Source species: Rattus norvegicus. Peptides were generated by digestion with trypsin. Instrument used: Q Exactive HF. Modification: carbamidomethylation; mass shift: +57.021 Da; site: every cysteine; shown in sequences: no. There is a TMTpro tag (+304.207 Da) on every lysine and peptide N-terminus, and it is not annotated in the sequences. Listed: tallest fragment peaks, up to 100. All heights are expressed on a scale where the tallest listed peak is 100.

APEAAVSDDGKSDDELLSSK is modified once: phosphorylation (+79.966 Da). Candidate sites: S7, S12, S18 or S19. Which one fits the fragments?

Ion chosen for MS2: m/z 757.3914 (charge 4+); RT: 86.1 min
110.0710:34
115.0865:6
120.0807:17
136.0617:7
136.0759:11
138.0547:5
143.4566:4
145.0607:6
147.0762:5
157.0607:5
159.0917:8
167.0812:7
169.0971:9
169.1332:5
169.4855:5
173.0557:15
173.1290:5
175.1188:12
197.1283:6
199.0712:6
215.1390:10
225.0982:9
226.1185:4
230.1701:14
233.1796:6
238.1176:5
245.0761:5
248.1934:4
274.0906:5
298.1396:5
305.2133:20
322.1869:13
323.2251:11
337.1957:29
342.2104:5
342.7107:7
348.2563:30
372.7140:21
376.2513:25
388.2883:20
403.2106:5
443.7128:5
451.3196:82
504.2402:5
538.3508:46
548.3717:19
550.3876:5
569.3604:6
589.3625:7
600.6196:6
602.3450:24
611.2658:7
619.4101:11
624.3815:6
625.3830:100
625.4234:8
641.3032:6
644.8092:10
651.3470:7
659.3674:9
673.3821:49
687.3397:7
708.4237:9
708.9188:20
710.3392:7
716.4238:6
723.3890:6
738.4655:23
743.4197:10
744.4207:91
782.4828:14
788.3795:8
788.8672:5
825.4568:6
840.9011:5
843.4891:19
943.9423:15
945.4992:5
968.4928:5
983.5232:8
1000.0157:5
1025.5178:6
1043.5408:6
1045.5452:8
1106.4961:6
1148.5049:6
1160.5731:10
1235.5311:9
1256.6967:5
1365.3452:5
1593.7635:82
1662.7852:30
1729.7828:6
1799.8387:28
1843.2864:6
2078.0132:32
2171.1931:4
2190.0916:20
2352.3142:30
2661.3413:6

Result: site S12, APEAAVSDDGKS(ph)DDELLSSK. Looking at b11++ at 825.4568, b8 at 1045.5452 and b9 at 1160.5731, the match is with S12, not with S7. S12 accounts for y3 at 625.3830 and y4 at 738.4655, which S18 cannot do. Ion evidence (y2 at 538.3508, y3 at 625.3830 and y4 at 738.4655) fits S12, not S19.

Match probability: 0.99
Peak assignments: int. DG-CO (145.0607), int. DG (173.0557), int. DE (245.0761), int. PEA (298.1396), tag ion (305.2133), a1 (348.2563), b1 (376.2513), y1 (451.3196), y2 (538.3508), b3 (602.3450), y3 (625.3830), b4 (673.3821), a5 (716.4238), y4 (738.4655), b5 (744.4207), b11++ (825.4568), b6 (843.4891), y14-H3PO4++ (1043.5408), b8 (1045.5452), b9 (1160.5731), b15-H3PO4 (2078.0132)